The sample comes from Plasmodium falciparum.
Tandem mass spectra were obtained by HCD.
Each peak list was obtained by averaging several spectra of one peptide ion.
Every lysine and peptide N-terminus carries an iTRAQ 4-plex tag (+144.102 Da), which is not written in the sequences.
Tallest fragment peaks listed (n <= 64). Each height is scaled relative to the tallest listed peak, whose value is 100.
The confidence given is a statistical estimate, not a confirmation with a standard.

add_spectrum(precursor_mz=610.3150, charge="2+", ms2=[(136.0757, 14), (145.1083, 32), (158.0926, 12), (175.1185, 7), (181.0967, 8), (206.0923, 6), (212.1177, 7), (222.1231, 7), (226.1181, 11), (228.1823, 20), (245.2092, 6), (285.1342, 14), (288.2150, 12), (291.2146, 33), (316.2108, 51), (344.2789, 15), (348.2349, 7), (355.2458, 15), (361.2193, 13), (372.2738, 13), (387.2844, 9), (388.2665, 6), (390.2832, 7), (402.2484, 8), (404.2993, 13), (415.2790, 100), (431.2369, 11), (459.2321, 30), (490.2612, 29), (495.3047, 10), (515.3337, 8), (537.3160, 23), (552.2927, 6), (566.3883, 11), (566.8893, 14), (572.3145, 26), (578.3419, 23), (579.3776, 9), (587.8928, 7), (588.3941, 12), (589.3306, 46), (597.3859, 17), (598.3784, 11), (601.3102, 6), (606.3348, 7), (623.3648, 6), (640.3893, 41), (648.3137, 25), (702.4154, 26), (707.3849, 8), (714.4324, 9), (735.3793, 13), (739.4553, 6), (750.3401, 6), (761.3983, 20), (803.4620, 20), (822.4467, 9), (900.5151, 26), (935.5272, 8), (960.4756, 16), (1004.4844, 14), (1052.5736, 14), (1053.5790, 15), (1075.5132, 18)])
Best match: ANEIYFYR (very strong)
Molecular formula: C55[13C]3H82N13[15N]O15
Intensity explained: 21%
Peaks accounted for: y1 (175.1185), y4 (648.3137), y5 (761.3983), y7 (1004.4844), b3 (459.2321), b4 (572.3145), b5 (735.3793), y1-NH3 (158.0926), a3 (431.2369), a5 (707.3849), parent-H2O^2 (601.3102), immonium Y (136.0757), tag ion (145.1083)